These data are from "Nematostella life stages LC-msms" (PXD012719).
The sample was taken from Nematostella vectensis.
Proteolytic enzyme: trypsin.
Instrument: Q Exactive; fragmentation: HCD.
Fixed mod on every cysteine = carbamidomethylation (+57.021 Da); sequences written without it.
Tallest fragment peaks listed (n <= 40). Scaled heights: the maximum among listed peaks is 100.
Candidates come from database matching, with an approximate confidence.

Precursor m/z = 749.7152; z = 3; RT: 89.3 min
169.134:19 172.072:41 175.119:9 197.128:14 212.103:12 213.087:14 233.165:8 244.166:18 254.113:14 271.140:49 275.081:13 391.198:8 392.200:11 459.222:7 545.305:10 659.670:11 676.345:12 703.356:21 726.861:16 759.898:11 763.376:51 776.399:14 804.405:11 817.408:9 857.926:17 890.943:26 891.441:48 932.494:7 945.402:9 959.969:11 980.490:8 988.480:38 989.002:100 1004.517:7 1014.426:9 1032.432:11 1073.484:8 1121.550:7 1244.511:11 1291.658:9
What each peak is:
| m/z | ion |
|---|---|
| 244.17 | y2 +PK |
| 1121.55 | y10 |
| 1291.66 | y12 +AV |
| 759.90 | y14^2 +NL |
| 817.41 | y15^2 +D |
| 890.94 | y16^2 +F |
| 989.00 | y18^2 +PV |
| 659.67 | y18^3 |
| 172.07 | b2 +NG |
| 271.14 | b3 +V |
| 980.49 | y18-17^2 |
| 254.11 | b3-17 |
| 169.13 | int VP-28 |
| 197.13 | int VP |
| 459.22 | int PVFD |
| 891.44 | y16^2 M+1 |
Peptide matches:
#1 NGVPVFDNLAVN(-17.03)RPCVNGPPK [0.15]
#2 NGVPVFDNLAVNRPCVN(-17.03)GPPK [0.15]
The doubt is over which residue is modified.